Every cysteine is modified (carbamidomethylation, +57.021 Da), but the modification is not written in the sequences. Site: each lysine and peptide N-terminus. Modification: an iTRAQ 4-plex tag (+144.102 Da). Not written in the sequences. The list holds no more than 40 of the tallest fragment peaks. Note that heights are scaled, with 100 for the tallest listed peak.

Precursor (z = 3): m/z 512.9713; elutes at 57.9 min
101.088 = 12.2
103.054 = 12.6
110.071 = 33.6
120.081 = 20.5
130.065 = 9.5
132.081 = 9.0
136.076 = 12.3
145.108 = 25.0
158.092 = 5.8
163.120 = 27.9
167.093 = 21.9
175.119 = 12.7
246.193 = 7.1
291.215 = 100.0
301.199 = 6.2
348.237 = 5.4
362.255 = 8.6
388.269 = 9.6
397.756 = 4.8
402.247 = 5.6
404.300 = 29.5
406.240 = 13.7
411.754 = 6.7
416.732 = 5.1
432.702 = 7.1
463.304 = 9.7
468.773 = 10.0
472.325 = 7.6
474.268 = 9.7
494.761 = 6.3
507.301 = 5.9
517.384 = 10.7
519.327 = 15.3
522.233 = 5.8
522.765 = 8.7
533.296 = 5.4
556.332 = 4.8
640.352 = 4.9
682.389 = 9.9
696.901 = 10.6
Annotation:
mz,ion
136.076,imm(Y)
145.108,tag ion
158.092,y1-NH3
175.119,y1
411.754,b4(2+)
468.773,b5(2+)
472.325,y4
507.301,p-NH3(3+)
533.296,b6(2+)
640.352,y9(2+)
Plausible peptides:
1) LKYENELALR, 90%
Elemental formula: C64[13C]6H117N17[15N]2O19
Theoretical neutral mass: 1535.8915 Da
Cleavages seen: 5 of 9
Measured neutral mass: 1535.892 Da

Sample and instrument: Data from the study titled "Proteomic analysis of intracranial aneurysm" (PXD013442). The sample material stems from Homo sapiens. Sample conditions: material: brain vessel tissue; groups in itraq mix: control and three intracranial aneurysm subgroups (pooled). Enzyme: trypsin. Spectra were acquired by HCD fragmentation; the instrument was LTQ Orbitrap.